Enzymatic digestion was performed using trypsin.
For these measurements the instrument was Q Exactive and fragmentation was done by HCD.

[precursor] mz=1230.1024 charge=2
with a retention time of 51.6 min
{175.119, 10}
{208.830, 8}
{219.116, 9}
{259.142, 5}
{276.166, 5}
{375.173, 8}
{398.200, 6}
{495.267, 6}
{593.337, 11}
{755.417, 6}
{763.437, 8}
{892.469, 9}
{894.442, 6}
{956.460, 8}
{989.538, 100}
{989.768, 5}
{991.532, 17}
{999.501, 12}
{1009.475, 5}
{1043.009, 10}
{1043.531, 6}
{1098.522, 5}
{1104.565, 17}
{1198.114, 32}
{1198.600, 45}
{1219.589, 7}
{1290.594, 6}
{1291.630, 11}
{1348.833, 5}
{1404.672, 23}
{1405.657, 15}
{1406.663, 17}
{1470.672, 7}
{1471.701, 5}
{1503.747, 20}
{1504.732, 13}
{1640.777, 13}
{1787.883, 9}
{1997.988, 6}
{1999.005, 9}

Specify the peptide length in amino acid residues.
Residue count: 22.

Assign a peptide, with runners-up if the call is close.
M(ox)VQSPIFHVNADDPEAVAFVTR (99%)

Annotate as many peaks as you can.
y(1) at 175.119 | y(2) at 276.166 | y(5) at 593.337 | y(7) at 763.437 | y(9) at 989.538 | y(10) at 1104.565 | y(11) at 1219.589 | y(13) at 1404.672 | y(14) at 1503.747 | y(15) at 1640.777 | y(16) at 1787.883 | y(16)(2+) at 894.442 | y(18) at 1997.988 | y(18)(2+) at 999.501 | b(3) at 375.173 | b(8) at 956.460 | b(13) at 1470.672 | b(19)(2+) at 1043.009 | y(2)-NH3 at 259.142 | y(20)-NH3(2+) at 1098.522 | b(4)-CH4SO at 398.200 | b(8)-CH4SO at 892.469 | b(9)-CH4SO at 991.532 | b(13)-CH4SO at 1406.663 | a(2) at 219.116 | internal PIFH at 495.267 | y(18) isotope at 1999.005

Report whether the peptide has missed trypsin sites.
Missed cleavages: none.